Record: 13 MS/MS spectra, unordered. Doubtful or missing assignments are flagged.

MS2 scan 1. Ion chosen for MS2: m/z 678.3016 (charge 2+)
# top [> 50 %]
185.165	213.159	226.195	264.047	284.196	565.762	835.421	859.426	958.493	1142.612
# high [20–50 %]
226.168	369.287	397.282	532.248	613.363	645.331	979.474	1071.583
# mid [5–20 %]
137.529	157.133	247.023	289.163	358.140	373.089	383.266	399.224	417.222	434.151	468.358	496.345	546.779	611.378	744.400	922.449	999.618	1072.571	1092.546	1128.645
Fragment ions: 835.421 -> y7 | 922.449 -> y8 | 979.474 -> y9 | 1092.546 -> y10 | 546.779 -> y10^2 | 264.047 -> b2 | 434.151 -> b4 | 247.023 -> b2-17
Possible identities:
  C[Methylthio]NLGSPEDFLSK [90%]
Theoretical neutral mass: 1354.5897 Da
Error: -0.8 ppm
Share of listed intensity explained: 17%
Species: Homo sapiens

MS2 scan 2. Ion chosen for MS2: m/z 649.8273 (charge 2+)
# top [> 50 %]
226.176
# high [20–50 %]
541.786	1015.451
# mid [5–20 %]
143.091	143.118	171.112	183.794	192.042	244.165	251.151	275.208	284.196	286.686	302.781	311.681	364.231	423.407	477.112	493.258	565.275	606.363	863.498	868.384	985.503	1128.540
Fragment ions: 275.208 -> y2 | 868.384 -> y7 | 1015.451 -> y8 | 1128.540 -> y9 | 171.112 -> b2 | 284.196 -> b3 | 143.118 -> a2
Possible identities:
  AVLFC[Methylthio]LSEDKK [90%]
Theoretical neutral mass: 1297.6410 Da
Error: -0.8 ppm
Share of listed intensity explained: 27%
Species: Homo sapiens

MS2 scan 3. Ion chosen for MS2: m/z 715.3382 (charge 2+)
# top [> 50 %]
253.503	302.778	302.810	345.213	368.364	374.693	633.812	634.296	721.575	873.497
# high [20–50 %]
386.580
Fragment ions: 345.213 -> y3 | 873.497 -> y8 | 633.812 -> y11^2
Possible identities:
  YPC[Methylthio]FMGINIPTK [90%]
Theoretical neutral mass: 1428.6604 Da
Error: +1.0 ppm
Share of listed intensity explained: 31%
Species: Homo sapiens

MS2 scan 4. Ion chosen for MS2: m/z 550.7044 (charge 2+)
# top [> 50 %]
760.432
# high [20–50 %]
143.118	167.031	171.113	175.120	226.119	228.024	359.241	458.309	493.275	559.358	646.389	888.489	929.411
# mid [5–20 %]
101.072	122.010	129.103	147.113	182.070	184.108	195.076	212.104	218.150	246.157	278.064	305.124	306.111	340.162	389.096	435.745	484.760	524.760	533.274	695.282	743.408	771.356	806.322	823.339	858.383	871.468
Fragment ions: 147.113 -> y1 | 218.150 -> y2 | 695.282 -> y6 | 823.339 -> y7 | 278.064 -> b2 | 129.103 -> y1-18 | 806.322 -> y7-17 | 389.096 -> b3-17 | 122.010 -> a1 | 101.072 -> imm Q
Possible identities:
  C[Methylthio]QQC[Methylthio]QAEAK [90%]
Theoretical neutral mass: 1099.3919 Da
Error: +2.1 ppm
Share of listed intensity explained: 17%
Species: Homo sapiens

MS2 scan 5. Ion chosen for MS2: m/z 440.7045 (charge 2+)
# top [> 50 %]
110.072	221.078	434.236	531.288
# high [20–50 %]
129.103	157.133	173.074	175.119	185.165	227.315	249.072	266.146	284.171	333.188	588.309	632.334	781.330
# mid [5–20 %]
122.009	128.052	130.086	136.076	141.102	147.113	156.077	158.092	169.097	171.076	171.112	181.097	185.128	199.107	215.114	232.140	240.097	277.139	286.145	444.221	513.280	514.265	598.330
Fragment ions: 175.119 -> y1 | 232.140 -> y2 | 333.188 -> y3 | 434.236 -> y4 | 531.288 -> y5 | 266.146 -> y5^2 | 632.334 -> y6 | 781.330 -> y7 | 249.072 -> b2 | 158.092 -> y1-17 | 215.114 -> y2-17 | 513.280 -> y5-18 | 514.265 -> y5-17 | 221.078 -> a2 | 171.112 -> int TP-28 | 181.097 -> int TP-18 | 199.107 -> int TP
Possible identities:
  VC[Methylthio]TPTTGR [99%]
Theoretical neutral mass: 879.3943 Da
Error: +0.2 ppm
Share of listed intensity explained: 55%
Species: Homo sapiens

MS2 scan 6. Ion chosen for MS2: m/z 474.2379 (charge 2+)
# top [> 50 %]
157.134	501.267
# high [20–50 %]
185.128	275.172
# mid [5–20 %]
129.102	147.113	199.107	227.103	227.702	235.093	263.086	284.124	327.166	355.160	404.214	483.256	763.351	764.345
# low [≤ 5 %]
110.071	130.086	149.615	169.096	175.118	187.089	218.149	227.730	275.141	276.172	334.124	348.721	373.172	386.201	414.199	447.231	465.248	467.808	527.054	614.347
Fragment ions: 147.113 -> y1 | 218.149 -> y2 | 275.172 -> y3 | 404.214 -> y4 | 501.267 -> y5 | 614.347 -> y6 | 763.351 -> y7 | 185.128 -> b2 | 334.124 -> b3 | 129.102 -> y1-18 | 130.086 -> y1-17 | 386.201 -> y4-18 | 483.256 -> y5-18 | 373.172 -> y7-18^2 | 157.134 -> a2 | 199.107 -> int PE-28 | 227.103 -> int PE | 235.093 -> int IC[Methylthio]-28 | 263.086 -> int IC[Methylthio] | 284.124 -> int PEG | 355.160 -> int PEGA
Possible identities:
  AIC[Methylthio]IPEGAK [99%]
Theoretical neutral mass: 946.4616 Da
Error: -0.4 ppm
Share of listed intensity explained: 85%
Species: Homo sapiens

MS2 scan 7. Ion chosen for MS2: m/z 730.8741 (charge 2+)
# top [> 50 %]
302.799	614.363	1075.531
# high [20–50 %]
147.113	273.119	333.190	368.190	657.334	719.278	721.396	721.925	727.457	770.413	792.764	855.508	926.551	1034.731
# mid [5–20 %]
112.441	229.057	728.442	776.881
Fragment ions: 147.113 -> y1 | 333.190 -> y2 | 614.363 -> y5 | 727.457 -> y6 | 855.508 -> y7 | 926.551 -> y8 | 1075.531 -> y9 | 273.119 -> b4 | 368.190 -> b5-18
Possible identities:
  GGGTLC[Methylthio]AQLPALWK [99%]
Theoretical neutral mass: 1459.7316 Da
Error: +1.4 ppm
Share of listed intensity explained: 54%
Species: Homo sapiens

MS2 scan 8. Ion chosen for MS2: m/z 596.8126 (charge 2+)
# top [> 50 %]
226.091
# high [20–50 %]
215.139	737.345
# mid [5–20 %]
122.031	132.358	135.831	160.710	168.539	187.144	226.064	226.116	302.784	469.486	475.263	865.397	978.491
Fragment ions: 475.263 -> y5 | 737.345 -> y7 | 865.397 -> y8 | 978.491 -> y9 | 215.139 -> b2 | 187.144 -> a2
Possible identities:
  TLIQC[Methylthio]LGSVGR [90%]
Theoretical neutral mass: 1191.6104 Da
Error: +0.2 ppm
Share of listed intensity explained: 38%
Species: Homo sapiens

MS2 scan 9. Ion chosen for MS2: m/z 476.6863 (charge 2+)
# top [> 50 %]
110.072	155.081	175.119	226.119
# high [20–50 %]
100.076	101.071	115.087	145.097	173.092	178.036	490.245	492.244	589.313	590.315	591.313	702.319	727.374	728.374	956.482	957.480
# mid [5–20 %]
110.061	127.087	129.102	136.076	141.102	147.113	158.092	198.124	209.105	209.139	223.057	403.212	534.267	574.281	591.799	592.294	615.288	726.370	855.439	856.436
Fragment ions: 175.119 -> y1 | 615.288 -> y5 | 702.319 -> y6 | 158.092 -> y1-17 | 223.057 -> a2 | 136.076 -> imm Y
Possible identities:
  C[Methylthio]TSGGYYR [90%]
Theoretical neutral mass: 951.3579 Da
Error: +0.2 ppm
Share of listed intensity explained: 14%
Species: Homo sapiens

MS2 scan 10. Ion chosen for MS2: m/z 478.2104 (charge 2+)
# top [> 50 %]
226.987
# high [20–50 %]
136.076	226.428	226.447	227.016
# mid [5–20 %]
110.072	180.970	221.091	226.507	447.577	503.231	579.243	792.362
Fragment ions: 579.243 -> y5 | 792.362 -> y8 | 221.091 -> b2 | 136.076 -> imm Y
Possible identities:
  YGVGTC[Methylthio]GPR [90%]
Theoretical neutral mass: 954.4052 Da
Error: +1.1 ppm
Share of listed intensity explained: 26%
Species: Homo sapiens

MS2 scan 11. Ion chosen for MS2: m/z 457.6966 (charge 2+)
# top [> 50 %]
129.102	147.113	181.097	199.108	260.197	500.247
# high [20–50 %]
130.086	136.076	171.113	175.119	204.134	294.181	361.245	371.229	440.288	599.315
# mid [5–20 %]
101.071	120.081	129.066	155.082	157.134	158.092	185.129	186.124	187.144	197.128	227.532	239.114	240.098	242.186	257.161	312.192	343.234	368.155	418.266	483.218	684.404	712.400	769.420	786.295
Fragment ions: none made
Possible identities: no reliable match

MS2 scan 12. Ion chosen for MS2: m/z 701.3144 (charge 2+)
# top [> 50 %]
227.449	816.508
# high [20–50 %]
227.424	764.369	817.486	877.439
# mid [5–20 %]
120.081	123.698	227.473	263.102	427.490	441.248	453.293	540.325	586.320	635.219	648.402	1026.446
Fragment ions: 764.369 -> y6 | 877.439 -> y7 | 1026.446 -> y8 | 263.102 -> b2 | 120.081 -> imm F
Possible identities:
  FDLC[Methylthio]LTEQQMK [90%]
Theoretical neutral mass: 1400.6138 Da
Error: +0.3 ppm
Share of listed intensity explained: 22%
Species: Homo sapiens

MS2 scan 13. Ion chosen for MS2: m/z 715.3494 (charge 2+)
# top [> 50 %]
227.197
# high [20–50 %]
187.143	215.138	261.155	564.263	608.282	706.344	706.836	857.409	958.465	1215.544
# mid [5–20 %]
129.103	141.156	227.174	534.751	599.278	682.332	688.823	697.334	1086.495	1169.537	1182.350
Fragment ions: 261.155 -> y2 | 564.263 -> y5 | 857.409 -> y8 | 958.465 -> y9 | 1215.544 -> y11 | 608.282 -> y11^2 | 215.138 -> b2 | 1169.537 -> b11 | 129.103 -> y1-18 | 534.751 -> y10-18^2 | 599.278 -> y11-18^2 | 187.143 -> a2 | 706.344 -> prec-18^2 | 706.836 -> prec-17^2
Possible identities:
  TLEQTGHVSSENK [90%]
Theoretical neutral mass: 1428.6845 Da
Error: -0.2 ppm
Share of listed intensity explained: 65%
Species: Homo sapiens

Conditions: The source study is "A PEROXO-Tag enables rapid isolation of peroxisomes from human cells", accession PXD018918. Species: Homo sapiens. Sample conditions: strain: HEK293T; material: whole-cell lysate; extract: none (whole-cell digest); pool: Control-PEROXO and HA-PEROXO cells combined, high pH fractionated. Enzyme used for proteolysis: trypsin. Acquired on Q Exactive HF-X.